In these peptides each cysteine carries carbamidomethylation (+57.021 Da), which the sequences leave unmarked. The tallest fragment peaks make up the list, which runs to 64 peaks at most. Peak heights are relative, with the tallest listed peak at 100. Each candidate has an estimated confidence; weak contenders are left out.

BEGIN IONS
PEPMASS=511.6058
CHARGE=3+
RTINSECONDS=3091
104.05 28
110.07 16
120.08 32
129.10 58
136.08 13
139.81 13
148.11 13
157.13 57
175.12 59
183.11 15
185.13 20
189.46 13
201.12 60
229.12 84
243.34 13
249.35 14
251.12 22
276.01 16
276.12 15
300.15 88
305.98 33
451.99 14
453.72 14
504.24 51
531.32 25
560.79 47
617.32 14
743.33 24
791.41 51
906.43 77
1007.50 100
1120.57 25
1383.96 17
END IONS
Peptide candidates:
- LDAILTDMEEKVR (prob. 0.99)
PTMs: none
Theoretical neutral mass: 1531.7916 Da
Error: +2.6 ppm
Bond coverage: 8 of 12
Protein: 5-phosphohydroxy-L-lysine phospho-lyase (PHYKPL, Q8IUZ5)
Position in protein: 429-441
Taxon: Homo sapiens
Precursor neutral mass: 1531.796 Da
Assignments:
1007.50 y8
300.15 b3
229.12 b2
906.43 y7
201.12 a2
175.12 y1
157.13 internal AI-28
504.24 y8^2
791.41 y6
560.79 y9^2
104.05 M immonium
531.32 y4
1120.57 y9
185.13 internal AI
617.32 y10^2
453.72 y7^2

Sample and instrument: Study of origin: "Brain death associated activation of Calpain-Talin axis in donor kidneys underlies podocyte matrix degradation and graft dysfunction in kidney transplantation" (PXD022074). Sample origin: Homo sapiens. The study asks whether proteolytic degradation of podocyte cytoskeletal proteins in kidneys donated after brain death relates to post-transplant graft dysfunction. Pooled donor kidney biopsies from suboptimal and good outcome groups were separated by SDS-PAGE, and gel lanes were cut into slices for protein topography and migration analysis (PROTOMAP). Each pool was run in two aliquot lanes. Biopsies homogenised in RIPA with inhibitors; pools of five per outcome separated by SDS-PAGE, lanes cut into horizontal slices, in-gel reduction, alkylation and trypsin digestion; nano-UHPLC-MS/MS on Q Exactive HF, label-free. Sample details: run type: fraction series; material: kidney cortex biopsy, pooled; fraction: gel slice 14. For digestion, trypsin was used. These spectra were measured on Q Exactive HF.